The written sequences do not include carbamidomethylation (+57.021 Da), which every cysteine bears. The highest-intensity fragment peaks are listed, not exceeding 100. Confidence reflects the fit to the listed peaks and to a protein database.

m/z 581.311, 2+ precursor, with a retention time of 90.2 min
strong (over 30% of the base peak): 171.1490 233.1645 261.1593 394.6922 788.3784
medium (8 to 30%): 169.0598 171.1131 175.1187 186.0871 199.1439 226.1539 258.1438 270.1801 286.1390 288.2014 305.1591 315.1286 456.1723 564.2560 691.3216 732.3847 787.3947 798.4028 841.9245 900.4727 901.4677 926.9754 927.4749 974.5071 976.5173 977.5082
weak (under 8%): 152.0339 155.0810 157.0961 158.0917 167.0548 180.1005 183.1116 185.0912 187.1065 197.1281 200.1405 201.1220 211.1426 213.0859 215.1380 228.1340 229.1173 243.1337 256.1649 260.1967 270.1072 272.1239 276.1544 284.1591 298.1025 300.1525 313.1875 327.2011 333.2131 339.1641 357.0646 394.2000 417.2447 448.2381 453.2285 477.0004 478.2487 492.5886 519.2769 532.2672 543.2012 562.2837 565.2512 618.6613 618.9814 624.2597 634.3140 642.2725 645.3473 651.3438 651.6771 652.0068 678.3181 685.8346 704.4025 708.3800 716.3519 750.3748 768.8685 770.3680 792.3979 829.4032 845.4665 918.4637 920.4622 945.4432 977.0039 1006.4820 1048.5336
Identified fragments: 333.2131 = y3 | 448.2381 = y4 | 519.2769 = y5 | 634.3140 = y6 | 691.3216 = y7 | 788.3784 = y8 | 394.6922 = y8++ | 901.4677 = y9 | 1048.5336 = y10 | 261.1593 = b2 | 829.4032 = b8 | 770.3680 = y8-H2O | 233.1645 = a2 | 270.1072 = PGD internal | 456.1723 = PGDAN[+0.9840] internal | 543.2012 = PGDAN[+0.9840]S internal
Proposed peptides: {"IFIPGDAN[+0.9840]SVK": 0.99}
Mods: deamidation on N8 | Matched intensity: 36% | Backbone bonds with an ion: 8 of 10 | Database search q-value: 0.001 | Precursor neutral mass: 1160.607 Da | Order not shown by the fragments: S9-K11

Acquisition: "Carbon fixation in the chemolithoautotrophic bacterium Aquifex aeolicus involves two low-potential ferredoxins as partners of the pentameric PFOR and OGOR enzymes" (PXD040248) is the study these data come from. Organism(s): Aquifex aeolicus. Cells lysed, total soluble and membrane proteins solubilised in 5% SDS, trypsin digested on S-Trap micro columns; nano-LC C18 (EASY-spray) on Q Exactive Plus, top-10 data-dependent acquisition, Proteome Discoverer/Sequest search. The sample: strain: VF5; material: cells; medium: SME mineral medium with thiosulfate under H2/CO2; time: late exponential phase; extract: total protein extract (5% SDS), S-Trap digestion. Proteolysis was carried out with trypsin. Fragment ions were generated by HCD.